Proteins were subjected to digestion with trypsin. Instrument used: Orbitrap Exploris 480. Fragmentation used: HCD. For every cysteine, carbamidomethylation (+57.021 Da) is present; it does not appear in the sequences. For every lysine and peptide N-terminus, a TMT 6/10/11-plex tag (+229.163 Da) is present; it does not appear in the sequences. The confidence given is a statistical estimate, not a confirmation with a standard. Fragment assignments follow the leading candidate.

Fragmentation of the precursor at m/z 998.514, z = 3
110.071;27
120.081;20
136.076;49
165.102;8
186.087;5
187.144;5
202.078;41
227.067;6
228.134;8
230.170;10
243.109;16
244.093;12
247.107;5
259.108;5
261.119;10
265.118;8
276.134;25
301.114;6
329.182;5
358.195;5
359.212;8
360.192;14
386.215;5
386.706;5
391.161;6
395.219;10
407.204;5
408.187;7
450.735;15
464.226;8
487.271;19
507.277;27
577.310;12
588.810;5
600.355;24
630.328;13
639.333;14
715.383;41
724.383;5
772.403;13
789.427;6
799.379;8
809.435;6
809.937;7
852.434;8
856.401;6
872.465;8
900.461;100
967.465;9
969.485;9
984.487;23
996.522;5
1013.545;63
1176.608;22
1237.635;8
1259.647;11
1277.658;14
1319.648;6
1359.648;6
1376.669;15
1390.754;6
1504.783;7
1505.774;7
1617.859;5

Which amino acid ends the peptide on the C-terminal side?
N, that is, asparagine.

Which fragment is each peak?
| m/z | ion |
|---|---|
| 261.119 | y2 |
| 408.187 | y3 |
| 984.487 | y9 |
| 1319.648 | y12 |
| 1376.669 | y13 |
| 359.212 | b1 |
| 487.271 | b2 |
| 600.355 | b3 |
| 715.383 | b4 |
| 772.403 | b5 |
| 900.461 | b6 |
| 1013.545 | b7 |
| 1176.608 | b8 |
| 1277.658 | b9 |
| 1504.783 | b11 |
| 1617.859 | b12 |
| 243.109 | y2-H2O |
| 244.093 | y2-NH3 |
| 391.161 | y3-NH3 |
| 799.379 | y7-NH3 |
| 967.465 | y9-NH3 |
| 1359.648 | y13-NH3 |
| 996.522 | b7-NH3 |
| 1259.647 | b9-H2O |
| 872.465 | a6 |
| 186.087 | internal-GQ |
| 228.134 | internal-LN |
| 247.107 | internal-YT-H2O |
| 265.118 | internal-YT |
| 276.134 | internal-FQ |
| 301.114 | internal-DGQ |
| 329.182 | internal-TLN |
| 407.204 | internal-THPA |
| 464.226 | internal-PATHG |
| 577.310 | internal-PATHGI |
| 110.071 | imm H |
| 120.081 | imm F |
| 136.076 | imm Y |
| 230.170 | whole tag |
| 1505.774 | b11 13C |

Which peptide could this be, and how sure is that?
{"EQIDGQLYTLNLGPTHPATHGIFQN": 0.99}

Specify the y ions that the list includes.
y2, y3, y9, y12 and y13.

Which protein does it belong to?
NADH-quinone oxidoreductase subunit D (nuoD, A0A0N0IUK6, Chryseobacterium indologenes), residues 17 to 41 (shared; other genes: 1).

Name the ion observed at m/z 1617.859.
The identity of the m/z 1617.859 peak is b12: the first 12 residues (EQIDGQLYTLNL), charge 1+.